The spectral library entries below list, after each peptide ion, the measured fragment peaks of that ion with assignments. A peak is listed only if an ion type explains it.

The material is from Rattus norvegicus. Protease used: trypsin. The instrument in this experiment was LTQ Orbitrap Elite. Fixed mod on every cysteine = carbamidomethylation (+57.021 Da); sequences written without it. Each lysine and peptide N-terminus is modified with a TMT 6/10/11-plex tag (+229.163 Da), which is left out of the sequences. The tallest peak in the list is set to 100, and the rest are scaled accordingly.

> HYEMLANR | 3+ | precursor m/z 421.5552
102.0549 | 10% "Imm-E";
104.0526 | 11% "Imm-M";
110.0710 | 9% "Imm-H";
136.0757 | 100% "Imm-Y";
158.0925 | 7% "y1-NH3";
175.1190 | 23% "y1";
184.1181 | 10% "b1++";
230.1700 | 38% "tag ion";
265.6496 | 9% "b2++";
272.1350 | 11% "y2-NH3";
289.1620 | 6% "y2";
330.1714 | 18% "b3++";
339.2343 | 15% "a1";
343.1714 | 7% "y3-NH3";
360.1991 | 34% "y3";
367.2292 | 89% "b1";
473.2830 | 32% "y4";
530.2925 | 17% "b2";
604.3239 | 23% "y5";
631.3422 | 6% "a3";
659.3349 | 22% "b3";
715.3556 | 5% "y6-H2O";
733.3671 | 8% "y6";
790.3765 | 5% "b4"
Assignment confidence: 0.99

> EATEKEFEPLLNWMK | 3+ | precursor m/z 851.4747
159.0916 | 18% "Imm-W";
211.1441 | 17% "internal PL";
230.1702 | 100% "tag ion";
359.2137 | 28% "b1";
376.2756 | 69% "y1";
430.2518 | 20% "b2";
507.3166 | 53% "y2";
573.8277 | 24% "b6++";
647.3641 | 26% "b7++";
693.4033 | 34% "y3";
711.8801 | 97% "b8++";
760.4066 | 37% "b9++";
807.4407 | 57% "y4";
816.9470 | 41% "b10++";
873.5024 | 19% "b11++";
920.5338 | 28% "y5";
930.5225 | 19% "b12++";
931.0167 | 36% "b12++ isotope";
1130.6621 | 52% "y7"
Assignment confidence: 0.99